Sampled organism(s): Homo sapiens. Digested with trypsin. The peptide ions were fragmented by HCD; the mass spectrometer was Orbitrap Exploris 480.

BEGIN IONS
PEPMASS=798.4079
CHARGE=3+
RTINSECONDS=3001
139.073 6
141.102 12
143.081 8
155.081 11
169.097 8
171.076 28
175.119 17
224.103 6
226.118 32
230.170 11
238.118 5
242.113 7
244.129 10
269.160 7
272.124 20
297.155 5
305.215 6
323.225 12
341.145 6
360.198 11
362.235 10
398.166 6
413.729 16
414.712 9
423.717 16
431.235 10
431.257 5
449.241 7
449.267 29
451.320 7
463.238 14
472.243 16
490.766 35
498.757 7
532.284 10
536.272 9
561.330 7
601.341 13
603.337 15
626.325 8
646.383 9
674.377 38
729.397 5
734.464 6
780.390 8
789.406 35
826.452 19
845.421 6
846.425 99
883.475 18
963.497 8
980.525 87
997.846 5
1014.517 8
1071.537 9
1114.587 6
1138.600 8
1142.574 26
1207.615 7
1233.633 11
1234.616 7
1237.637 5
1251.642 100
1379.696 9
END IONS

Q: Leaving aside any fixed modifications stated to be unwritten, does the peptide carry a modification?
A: Yes. Modification list: a TMTpro tag on the N-terminus and oxidation on P12.

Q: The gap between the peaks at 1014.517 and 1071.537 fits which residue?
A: The difference is 57.020, which corresponds to glycine (G), residue mass 57.021.

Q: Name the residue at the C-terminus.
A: Arginine, R.

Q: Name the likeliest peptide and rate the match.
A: (+304.21)-GSPGADGPAGAP(+15.99)GTPGPQGIAGQR, 90%

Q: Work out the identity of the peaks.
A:
- 141.102: int PA-CO
- 143.081: int P(+15.99)G-CO
- 155.081: int PG
- 169.097: int PA
- 171.076: int P(+15.99)G
- 175.119: y(1)
- 224.103: int SPG-H2O
- 226.118: int PQ
- 242.113: int SPG
- 272.124: int P(+15.99)GT
- 297.155: int PAGA
- 305.215: tag ion
- 341.145: int PGAD
- 360.198: y(3)
- 362.235: b(1)
- 398.166: int PGADG
- 413.729: y(8)++
- 431.235: y(4)
- 431.257: b(2)-H2O
- 449.267: b(2)
- 490.766: y(10)++
- 532.284: y(11)-H2O++
- 601.341: y(6)
- 603.337: b(4)
- 626.325: y(13)++
- 646.383: a(5)
- 674.377: b(5)
- 729.397: y(7)
- 789.406: b(6)
- 826.452: y(8)
- 846.425: b(7)
- 883.475: y(9)
- 963.497: y(10)-NH3
- 980.525: y(10)
- 1014.517: b(9)
- 1071.537: b(10)
- 1138.600: y(12)
- 1142.574: b(11)
- 1233.633: y(13)-H2O
- 1234.616: y(13)-NH3
- 1251.642: y(13)
- 1379.696: y(15)

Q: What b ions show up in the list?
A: b1, b2, b4, b5, b6, b7, b9, b10 and b11.